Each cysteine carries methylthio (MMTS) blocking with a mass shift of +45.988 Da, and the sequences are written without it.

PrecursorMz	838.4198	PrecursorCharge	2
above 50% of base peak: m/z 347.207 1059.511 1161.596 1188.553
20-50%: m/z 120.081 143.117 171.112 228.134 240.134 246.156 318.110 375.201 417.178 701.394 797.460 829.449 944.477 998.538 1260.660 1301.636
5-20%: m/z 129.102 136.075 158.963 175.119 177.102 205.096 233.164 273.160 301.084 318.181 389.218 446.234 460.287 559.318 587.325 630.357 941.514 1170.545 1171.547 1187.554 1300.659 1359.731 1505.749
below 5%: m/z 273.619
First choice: AVGFIEDN[+0.9840]QAAIAEAR (high)
Precursor error: +2.2 ppm
Intensity explained: 63%
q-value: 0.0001
Protein: ATP-dependent 6-phosphofructokinase (PFK2, A6ZMR7)
Measured neutral mass: 1674.825 Da
Order not fixed by the main ion series: A1-V2
Peak identities:
175.119	y1
246.156	y2
446.234	y4
559.318	y5
630.357	y6
701.394	y7
829.449	y8
944.477	y9
1059.511	y10
1188.553	y11
171.112	b2
228.134	b3
375.201	b4
1301.636	b13
1170.545	y11-H2O
143.117	a2
347.207	a4
177.102	int(GF-CO)
205.096	int(GF)
318.181	int(GFI)
120.081	imm(F)
1171.547	y11-H2O isotope

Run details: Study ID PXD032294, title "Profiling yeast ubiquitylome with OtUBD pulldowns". Species of origin: Saccharomyces cerevisiae. Conditions of this sample: material: whole cell lysate, affinity pulldown eluate; medium: YPD; time: mid-exponential phase. Proteolysis: trypsin. Which instrument? Q Exactive.